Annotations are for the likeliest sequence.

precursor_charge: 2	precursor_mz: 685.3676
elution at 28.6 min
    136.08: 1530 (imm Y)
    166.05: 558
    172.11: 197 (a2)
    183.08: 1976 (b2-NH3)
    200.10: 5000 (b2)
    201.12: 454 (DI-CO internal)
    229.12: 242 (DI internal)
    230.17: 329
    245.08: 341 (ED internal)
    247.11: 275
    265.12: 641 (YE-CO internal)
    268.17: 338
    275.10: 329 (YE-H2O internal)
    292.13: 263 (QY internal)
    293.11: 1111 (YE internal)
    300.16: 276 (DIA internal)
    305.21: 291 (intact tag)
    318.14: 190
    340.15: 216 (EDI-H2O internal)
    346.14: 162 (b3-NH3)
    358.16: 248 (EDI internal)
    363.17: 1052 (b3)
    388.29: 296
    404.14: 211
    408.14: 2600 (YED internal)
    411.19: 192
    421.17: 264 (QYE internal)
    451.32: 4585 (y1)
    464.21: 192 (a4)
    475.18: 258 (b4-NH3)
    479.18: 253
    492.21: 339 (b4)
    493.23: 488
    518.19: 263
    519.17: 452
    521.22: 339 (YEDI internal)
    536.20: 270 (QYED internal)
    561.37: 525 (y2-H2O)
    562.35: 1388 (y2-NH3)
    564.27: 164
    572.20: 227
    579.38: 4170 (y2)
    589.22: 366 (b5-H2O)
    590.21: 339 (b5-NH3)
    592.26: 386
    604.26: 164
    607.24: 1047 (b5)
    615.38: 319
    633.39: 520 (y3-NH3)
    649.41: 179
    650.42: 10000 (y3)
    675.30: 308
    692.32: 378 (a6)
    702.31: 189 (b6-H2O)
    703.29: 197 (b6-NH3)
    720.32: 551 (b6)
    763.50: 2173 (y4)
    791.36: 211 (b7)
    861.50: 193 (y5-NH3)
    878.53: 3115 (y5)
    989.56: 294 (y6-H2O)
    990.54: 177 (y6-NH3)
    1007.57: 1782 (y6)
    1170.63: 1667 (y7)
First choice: AQYEDIAQK(+304.21) (near certain)
PTMs: a TMTpro tag on K9; Theoretical neutral mass: 1368.7210 Da; Mass error: -0.2 ppm; Share of listed intensity explained: 90%; Stretches of unproven order: A1-Q2

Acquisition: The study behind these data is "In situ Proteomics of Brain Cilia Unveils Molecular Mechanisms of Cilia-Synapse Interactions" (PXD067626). Biological source: Mus musculus. Sample details: extract: streptavidin-enriched biotinylated proteins; fraction: fraction 2. Peptides were produced with trypsin as the protease. Fragmentation was carried out by HCD.